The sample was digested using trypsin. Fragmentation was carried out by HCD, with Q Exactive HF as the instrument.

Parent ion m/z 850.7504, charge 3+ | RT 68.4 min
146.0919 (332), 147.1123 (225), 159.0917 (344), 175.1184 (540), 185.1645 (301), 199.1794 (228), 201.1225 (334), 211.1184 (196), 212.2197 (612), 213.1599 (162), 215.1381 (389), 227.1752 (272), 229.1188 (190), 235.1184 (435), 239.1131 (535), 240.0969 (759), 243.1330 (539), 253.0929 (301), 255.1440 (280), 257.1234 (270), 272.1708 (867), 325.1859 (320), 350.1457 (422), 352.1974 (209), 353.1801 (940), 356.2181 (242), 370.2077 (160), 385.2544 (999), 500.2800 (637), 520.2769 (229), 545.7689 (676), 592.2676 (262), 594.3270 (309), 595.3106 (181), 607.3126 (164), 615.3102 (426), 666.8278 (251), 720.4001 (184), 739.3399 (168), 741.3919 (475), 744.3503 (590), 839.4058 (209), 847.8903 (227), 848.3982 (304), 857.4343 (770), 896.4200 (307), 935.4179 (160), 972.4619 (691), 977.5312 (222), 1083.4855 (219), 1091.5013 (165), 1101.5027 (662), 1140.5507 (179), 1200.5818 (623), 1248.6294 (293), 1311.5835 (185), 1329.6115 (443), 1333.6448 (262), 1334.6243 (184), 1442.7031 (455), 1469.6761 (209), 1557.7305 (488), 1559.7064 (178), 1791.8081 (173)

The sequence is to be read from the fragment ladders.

Precursor record: m/z 850.7504 | charge 3+ | neutral mass 2549.229 Da.

y ions: C-terminus first, starting mass water plus a proton (19.018):
y1 175.1184: +156.1006 = R
y2 272.1708: +97.0524 = P
y3 385.2544: +113.0836 = L/I
y4 500.2800: +115.0256 = D
y5 615.3102: +115.0302 = D
y6 744.3503: +129.0401 = E
y7 857.4343: +113.0840 = L/I
y8 972.4619: +115.0276 = D
y9 1101.5027: +129.0408 = E
y11 1329.6115: +228.1088 = possibly D + L/I, or E + V, or M + P
y12 1442.7031: +113.0916 = L/I
y13 1557.7305: +115.0274 = D
Last y -> MH+ (whole peptide): 992.51 = unidentified residues

b ions, from the N-terminus, starting at a proton (1.007):
b2 257.1234: +256.1161 = maybe Q + Q
b3 370.2077: +113.0843 = L/I

Between the cleavages of b 370.2077 and y 1557.7305, by the precursor mass: 623.31 = unidentified residues

From these steps alone: [gap 256.1161]L[gap 623.31]DL[gap 228.1088]EDLEDDLPR. L = Leu or Ile.

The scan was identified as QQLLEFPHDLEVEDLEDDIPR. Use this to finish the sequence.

- QQ: calculated 256.117, observed 256.1161
- LEFPH: calculated 623.307, observed 623.31
- EV: calculated 228.111, observed 228.1088
Peptide mass: 2549.229 Da (calculated).

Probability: 99%
Assignments: y1 (175.12), y2 (272.17), y3 (385.25), y4 (500.28), y5 (615.31), y6 (744.35), y7 (857.43), y8 (972.46), y9 (1101.50), y11 (1329.61), y12 (1442.70), y13 (1557.73), y14(2+) (847.89), y15(2+) (896.42), b2 (257.12), b3 (370.21), b18(2+) (1083.49), y2-NH3 (255.14), b2-H2O (239.11), b2-NH3 (240.10), b3-H2O (352.20), b3-NH3 (353.18), b5-H2O (594.33), b5-NH3 (595.31), b6-H2O (741.39), b9-H2O(2+) (545.77), b11-NH3 (1333.64), b11-H2O(2+) (666.83), LL-CO internal (199.18), DL-CO internal (201.12), LE-CO internal (215.14), LL internal (227.18), DL internal (229.12), PH internal (235.12), LE internal (243.13), HD internal (253.09), PHD internal (350.15), LLE internal (356.22), PHDLE internal (592.27), y14(2+) 13C (848.40)